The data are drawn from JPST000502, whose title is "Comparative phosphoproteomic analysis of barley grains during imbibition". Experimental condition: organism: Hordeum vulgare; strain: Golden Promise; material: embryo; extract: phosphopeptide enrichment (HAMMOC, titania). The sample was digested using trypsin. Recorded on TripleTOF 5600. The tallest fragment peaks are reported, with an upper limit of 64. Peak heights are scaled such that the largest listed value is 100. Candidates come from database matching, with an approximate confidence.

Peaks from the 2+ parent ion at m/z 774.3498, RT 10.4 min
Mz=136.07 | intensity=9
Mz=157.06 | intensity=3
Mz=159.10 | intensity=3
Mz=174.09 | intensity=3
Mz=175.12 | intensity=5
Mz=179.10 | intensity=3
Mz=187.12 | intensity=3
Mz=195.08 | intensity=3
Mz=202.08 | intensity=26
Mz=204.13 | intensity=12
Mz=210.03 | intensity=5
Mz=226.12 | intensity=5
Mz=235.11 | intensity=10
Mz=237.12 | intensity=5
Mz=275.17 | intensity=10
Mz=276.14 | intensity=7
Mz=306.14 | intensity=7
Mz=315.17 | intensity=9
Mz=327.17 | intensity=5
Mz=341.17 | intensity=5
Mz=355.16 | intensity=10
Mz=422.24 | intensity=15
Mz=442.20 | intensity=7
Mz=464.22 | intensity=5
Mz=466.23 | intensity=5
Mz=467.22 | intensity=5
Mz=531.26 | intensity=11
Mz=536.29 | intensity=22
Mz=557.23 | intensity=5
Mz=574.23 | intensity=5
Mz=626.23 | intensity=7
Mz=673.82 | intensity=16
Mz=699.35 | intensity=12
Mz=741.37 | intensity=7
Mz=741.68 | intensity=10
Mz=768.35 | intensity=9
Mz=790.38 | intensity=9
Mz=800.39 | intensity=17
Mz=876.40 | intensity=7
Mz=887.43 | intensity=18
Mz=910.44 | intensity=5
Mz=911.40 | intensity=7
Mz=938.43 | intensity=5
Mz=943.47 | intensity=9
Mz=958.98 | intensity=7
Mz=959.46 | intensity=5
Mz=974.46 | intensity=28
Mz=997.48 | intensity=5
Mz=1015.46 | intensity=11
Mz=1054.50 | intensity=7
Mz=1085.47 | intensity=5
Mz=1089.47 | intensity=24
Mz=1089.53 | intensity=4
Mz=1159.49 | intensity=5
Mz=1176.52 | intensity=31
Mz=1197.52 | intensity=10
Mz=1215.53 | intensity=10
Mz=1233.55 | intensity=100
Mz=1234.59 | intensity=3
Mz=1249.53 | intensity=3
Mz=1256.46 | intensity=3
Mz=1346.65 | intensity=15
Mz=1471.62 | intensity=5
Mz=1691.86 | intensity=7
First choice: SNLGSDSSTYNFAGK
Match probability: 0.99
Modified residues: none
Chemical formula: C65H98N18O26
Calculated mass: 1546.6900 Da
Error: -3.2 ppm
Matched intensity: 62%
Bond coverage: 12 of 14
Observed mass: 1546.685 Da
Order not shown by the fragments: S1-N2, G14-K15
Ion assignments: [(204.13, "y2 +GK"), (275.17, "y3 +A"), (422.24, "y4 +F"), (536.29, "y5 +N"), (699.35, "y6 +Y"), (800.39, "y7 +T"), (887.43, "y8 +S"), (974.46, "y9 +S"), (1089.47, "y10 +D"), (1176.52, "y11 +S"), (1233.55, "y12 +G"), (1346.65, "y13 +L"), (673.82, "y13++"), (202.08, "b2 +SN"), (315.17, "b3 +L"), (1159.49, "y11-NH3"), (1215.53, "y12-H2O"), (355.16, "b4-NH3"), (442.20, "b5-NH3"), (557.23, "b6-NH3"), (174.09, "a2"), (276.14, "int(FAG)"), (136.07, "immonium Y")]